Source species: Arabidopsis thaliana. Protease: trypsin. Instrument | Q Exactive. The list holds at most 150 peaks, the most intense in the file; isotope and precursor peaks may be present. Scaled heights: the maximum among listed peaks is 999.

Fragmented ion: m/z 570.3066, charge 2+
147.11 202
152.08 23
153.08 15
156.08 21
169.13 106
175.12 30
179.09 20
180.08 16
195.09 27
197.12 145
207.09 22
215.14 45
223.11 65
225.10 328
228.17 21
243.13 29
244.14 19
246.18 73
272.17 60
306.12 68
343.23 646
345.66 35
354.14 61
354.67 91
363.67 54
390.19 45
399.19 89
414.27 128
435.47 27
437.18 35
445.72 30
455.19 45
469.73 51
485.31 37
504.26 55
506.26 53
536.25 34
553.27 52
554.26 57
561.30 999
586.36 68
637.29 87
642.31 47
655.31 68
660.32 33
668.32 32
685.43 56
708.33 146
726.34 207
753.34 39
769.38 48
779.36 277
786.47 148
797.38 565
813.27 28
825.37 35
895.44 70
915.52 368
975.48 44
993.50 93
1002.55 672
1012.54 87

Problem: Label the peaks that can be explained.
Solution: y1 = 147.11 | y2 = 246.18 | y3 = 343.23 | y4 = 414.27 | y5 = 485.31 | y6 = 586.36 | y7 = 685.43 | y8 = 786.47 | y9 = 915.52 | y10 = 1002.55 | b2 = 225.10 | b3 = 354.14 | b4 = 455.19 | b5 = 554.26 | b6 = 655.31 | b7 = 726.34 | b7²⁺ = 363.67 | b8 = 797.38 | b8²⁺ = 399.19 | b10 = 993.50 | b2-H2O = 207.09 | b4-H2O = 437.18 | b5-H2O = 536.25 | b6-H2O = 637.29 | b7-H2O = 708.33 | b7-H2O²⁺ = 354.67 | b8-H2O = 779.36 | b8-H2O²⁺ = 390.19 | b10-H2O = 975.48 | a8 = 769.38 | prec-H2O²⁺ = 561.30

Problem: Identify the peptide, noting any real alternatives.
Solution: HSETVTAAPVK [almost certain]

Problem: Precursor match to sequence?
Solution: The mass error is +0.4 ppm, as the calculated m/z is 570.3064.

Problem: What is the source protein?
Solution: Ribosome biogenesis protein BRX1 homolog 1 (BRIX1-1, Q9LE16), residues 7 to 17.